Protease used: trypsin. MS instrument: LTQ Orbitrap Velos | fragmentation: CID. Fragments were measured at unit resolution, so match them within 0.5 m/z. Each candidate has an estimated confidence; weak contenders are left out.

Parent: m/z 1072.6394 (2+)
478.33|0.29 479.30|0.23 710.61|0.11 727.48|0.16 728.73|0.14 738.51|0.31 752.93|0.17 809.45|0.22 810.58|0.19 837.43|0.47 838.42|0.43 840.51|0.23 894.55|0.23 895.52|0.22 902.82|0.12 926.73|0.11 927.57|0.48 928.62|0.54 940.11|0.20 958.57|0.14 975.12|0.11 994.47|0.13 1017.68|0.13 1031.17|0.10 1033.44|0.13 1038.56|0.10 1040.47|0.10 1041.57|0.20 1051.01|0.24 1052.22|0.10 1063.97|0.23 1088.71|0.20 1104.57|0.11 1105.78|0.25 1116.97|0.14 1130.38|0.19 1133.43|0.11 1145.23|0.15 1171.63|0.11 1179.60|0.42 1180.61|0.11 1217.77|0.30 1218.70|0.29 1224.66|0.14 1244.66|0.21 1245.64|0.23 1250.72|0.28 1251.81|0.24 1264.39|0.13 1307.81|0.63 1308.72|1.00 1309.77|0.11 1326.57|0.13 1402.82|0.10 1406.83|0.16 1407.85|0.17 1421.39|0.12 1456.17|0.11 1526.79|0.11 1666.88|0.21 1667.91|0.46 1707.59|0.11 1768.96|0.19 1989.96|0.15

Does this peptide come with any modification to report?
Yes, it is modified: a TMT 6/10/11-plex tag on the N-terminus, N-ethylmaleimide on C11 and a TMT 6/10/11-plex tag on K14.

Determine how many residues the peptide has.
The peptide has 14 residues.

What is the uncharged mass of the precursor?
2143.264 Da, i.e. (m/z − 1.00728) × 2.

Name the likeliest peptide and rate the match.
[+229.1629]-FTPYVGPIIPC[+125.0477]ILK[+229.1629]
How sure: very strong, 99%
Runners-up: none found

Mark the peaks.
927.57 is y5, 1250.72 is y8, 1307.81 is y9, 1406.83 is y10, 1666.88 is y12, 478.33 is b2, 738.51 is b4, 837.43 is b5, 894.55 is b6, 1104.57 is b8, 1217.77 is b9, 1768.96 is b13, 809.45 is a5, 1063.97 is prec-18^2, 1218.70 is b9+i, 1251.81 is y8+i, 1407.85 is y10+i

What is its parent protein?
Stalled ribosome sensor GCN1 (Gcn1, E9PVA8), residues 1771 to 1784.

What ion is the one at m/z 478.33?
m/z 478.33 is labelled b2, which refers to the first 2 residues (FT), charge 1+.